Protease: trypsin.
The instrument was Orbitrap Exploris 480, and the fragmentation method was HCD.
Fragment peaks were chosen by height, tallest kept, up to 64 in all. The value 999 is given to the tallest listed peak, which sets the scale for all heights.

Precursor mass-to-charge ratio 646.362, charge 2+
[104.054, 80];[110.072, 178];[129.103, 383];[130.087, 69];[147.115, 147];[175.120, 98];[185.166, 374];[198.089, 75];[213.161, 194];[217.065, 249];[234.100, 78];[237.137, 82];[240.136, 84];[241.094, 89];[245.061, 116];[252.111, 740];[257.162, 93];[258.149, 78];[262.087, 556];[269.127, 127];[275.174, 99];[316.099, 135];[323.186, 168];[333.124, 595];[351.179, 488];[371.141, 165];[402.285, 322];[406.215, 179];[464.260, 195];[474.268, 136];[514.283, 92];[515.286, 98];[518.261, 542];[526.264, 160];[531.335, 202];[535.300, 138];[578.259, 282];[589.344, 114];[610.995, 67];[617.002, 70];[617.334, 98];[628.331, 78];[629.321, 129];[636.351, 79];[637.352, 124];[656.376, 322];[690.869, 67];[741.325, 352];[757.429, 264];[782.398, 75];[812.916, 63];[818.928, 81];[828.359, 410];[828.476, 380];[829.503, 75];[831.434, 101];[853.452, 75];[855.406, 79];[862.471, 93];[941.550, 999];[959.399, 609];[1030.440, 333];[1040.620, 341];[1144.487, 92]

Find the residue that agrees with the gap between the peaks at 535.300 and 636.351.
The match is threonine (T): gap 101.051, residue mass 101.048.

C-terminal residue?
Arginine (R).

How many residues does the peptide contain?
13 residues long.

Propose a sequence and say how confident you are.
{"GGHVLATPAEAIR": 0.99}

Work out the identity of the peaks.
941.550 -> y9, 252.111 -> b3, 351.179 -> b4, 828.476 -> y8, 1040.620 -> y10, 656.376 -> y6, 757.429 -> y7, 464.260 -> b5, 406.215 -> y8-NH3 2+, 110.072 -> imm(H), 323.186 -> a4, 535.300 -> b6, 637.352 -> precursor-H2O 2+, 589.344 -> y11 2+, 175.120 -> y1, 636.351 -> b7, 234.100 -> b3-H2O
Another precursor seems to contribute: M[Oxidation]NAMSYGDMQK (2+), giving 147.115 -> y1, 262.087 -> b2, 275.174 -> y2, 333.124 -> b3, 741.325 -> y6, 828.359 -> y7, 959.399 -> y8, 1030.440 -> y9, 1144.487 -> y10